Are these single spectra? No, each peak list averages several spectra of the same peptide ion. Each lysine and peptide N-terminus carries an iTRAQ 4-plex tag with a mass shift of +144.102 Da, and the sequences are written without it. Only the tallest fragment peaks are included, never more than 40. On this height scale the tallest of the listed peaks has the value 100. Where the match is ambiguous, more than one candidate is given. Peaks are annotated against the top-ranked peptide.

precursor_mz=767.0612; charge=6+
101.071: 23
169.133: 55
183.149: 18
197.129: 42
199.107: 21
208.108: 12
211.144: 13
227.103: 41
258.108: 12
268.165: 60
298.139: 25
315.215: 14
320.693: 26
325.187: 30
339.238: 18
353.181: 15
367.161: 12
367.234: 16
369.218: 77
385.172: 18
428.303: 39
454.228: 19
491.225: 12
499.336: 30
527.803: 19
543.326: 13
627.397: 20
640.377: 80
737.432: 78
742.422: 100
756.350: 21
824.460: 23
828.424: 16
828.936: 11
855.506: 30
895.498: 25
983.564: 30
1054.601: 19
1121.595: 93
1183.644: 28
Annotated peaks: 101.071 imm. Q | 169.133 int. PV-CO | 183.149 int. PL-CO | 197.129 int. PV | 199.107 int. PE-CO | 211.144 int. PL | 227.103 int. PE | 258.108 int. QE | 268.165 int. APV | 298.139 int. PEA | 315.215 b2 | 320.693 y6^2 | 325.187 int. PVQ | 353.181 int. PPAS | 367.234 int. PVAV | 369.218 y7^2 | 385.172 int. PEAS | 428.303 b3 | 454.228 int. PVQE | 499.336 b4 | 543.326 y5 | 627.397 b5 | 640.377 y6 | 737.432 y7 | 742.422 b6 | 824.460 y8 | 855.506 b7 | 895.498 y9 | 983.564 b8 | 1054.601 b9 | 1121.595 y11 | 1183.644 b10
Call: GLLAQDLQAESS[Phospho]PPASPLLNGAPVQESSQPVAVPEASPPASPLR (confidence 40%) or GLLAQDLQAESSPPAS[Phospho]PLLNGAPVQESSQPVAVPEASPPASPLR (confidence 25%) or GLLAQDLQAESSPPASPLLNGAPVQESS[Phospho]QPVAVPEASPPASPLR (confidence 10%) or GLLAQDLQAES[Phospho]SPPASPLLNGAPVQESSQPVAVPEASPPASPLR (confidence 10%)
Protein: Protein Niban 2 (Niban2, Q8R1F1)
Protein positions: 659-702

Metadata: Origin (species): Mus musculus. Fragmentation mode: HCD.